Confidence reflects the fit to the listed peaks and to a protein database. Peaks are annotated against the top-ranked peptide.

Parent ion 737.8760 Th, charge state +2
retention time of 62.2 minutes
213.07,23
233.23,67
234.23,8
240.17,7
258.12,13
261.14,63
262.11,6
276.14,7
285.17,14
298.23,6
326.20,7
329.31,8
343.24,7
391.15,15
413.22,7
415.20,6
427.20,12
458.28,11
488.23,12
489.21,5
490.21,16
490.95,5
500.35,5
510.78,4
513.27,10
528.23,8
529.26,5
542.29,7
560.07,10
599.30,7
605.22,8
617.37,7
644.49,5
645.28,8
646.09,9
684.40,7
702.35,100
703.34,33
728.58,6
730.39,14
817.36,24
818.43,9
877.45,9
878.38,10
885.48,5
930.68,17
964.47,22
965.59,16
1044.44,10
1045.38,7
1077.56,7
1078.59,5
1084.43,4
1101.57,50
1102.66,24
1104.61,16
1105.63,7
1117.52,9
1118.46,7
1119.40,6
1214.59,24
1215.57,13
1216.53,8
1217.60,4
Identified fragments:
a2 233.23
y2-H2O 258.12
b2 261.14
y2 276.14
y3 391.15
b4-H2O 413.22
y4 490.21
b5-NH3 528.23
y10-H2O++ 542.29
y5 605.22
y6-H2O 684.40
y6 702.35
y6 isotope 703.34
y7 817.36
y7 isotope 818.43
y9 1044.44
y9 isotope 1045.38
y10 1101.57
y10 isotope 1102.66
y11 1214.59
y11 isotope 1215.57
Sequence: LFIGNLDPDVDEK - weak, 50%; LFLGNLDPDVDEK - weak, 50%
Observed mass: 1473.737 Da

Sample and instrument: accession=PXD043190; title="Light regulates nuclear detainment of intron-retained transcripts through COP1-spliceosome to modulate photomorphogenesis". The material is from Arabidopsis thaliana. Experimental condition: genotype: DCS6 overexpression (YFP tag); treatment: immunoprecipitation bait DCS6 (YFP tag). The proteins had been digested by trypsin. Spectra from Orbitrap Fusion, fragmentation method HCD. Fragments were measured at unit resolution, so match them within 0.5 m/z.